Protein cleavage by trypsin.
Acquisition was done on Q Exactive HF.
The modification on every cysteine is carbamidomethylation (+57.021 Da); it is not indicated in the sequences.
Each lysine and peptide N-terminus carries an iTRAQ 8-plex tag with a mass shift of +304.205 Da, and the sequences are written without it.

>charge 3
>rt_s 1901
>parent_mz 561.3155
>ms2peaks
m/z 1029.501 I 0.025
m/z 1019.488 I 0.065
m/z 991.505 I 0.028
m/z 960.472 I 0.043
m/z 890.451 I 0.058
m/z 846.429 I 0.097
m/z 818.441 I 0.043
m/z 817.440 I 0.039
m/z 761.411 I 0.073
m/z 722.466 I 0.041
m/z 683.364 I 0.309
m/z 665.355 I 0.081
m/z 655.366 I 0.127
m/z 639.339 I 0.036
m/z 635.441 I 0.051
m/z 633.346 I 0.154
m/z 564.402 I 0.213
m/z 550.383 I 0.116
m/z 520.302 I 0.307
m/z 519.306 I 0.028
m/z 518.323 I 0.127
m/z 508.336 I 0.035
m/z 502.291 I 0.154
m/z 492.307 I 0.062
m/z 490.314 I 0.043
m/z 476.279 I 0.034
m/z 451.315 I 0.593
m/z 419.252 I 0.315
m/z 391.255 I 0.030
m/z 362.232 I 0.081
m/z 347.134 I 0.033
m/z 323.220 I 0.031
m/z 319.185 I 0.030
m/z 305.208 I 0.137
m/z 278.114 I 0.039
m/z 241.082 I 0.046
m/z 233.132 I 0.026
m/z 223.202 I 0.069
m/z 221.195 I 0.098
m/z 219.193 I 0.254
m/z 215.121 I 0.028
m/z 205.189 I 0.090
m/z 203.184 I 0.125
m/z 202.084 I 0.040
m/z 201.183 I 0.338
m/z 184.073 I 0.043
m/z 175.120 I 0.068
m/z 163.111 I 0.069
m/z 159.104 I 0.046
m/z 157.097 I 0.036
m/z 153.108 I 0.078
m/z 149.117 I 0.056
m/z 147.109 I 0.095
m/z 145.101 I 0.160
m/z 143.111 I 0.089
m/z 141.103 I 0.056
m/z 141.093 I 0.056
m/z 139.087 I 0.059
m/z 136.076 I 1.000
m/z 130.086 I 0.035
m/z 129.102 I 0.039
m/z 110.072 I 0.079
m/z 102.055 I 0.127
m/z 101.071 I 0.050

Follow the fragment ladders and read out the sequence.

The neutral mass of the precursor (m/z 561.3155, 3+) is 1680.925 Da.

b ions in order from the N-terminus, measured from a proton (1.007):
b1 419.252: +418.245 = N with the terminal +304.21
b2 518.323: +99.071 = V
b3 633.346: +115.023 = D
b4 761.411: +128.065 = Q
b5 890.451: +129.040 = E
b6 1019.488: +129.037 = E
What remains between the final b ion and the whole peptide (MH+, less water)? 644.43 = an unresolved gap

The steps fix NVDQEE(644.43 Da), where a mass stands for residues that they leave open.

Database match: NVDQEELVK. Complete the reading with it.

644.43 = LVK(+304.21) (calculated 644.453)
Total: 1680.951 Da calculated, 1680.925 Da from the precursor.

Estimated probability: 0.90
Annotation: y1 at 451.315, y2 at 550.383, b1 at 419.252, b2 at 518.323, b3 at 633.346, b4 at 761.411, b5 at 890.451, b6 at 1019.488, a1 at 391.255, imm(Q) at 101.071, imm(E) at 102.055, cleaved tag at 305.208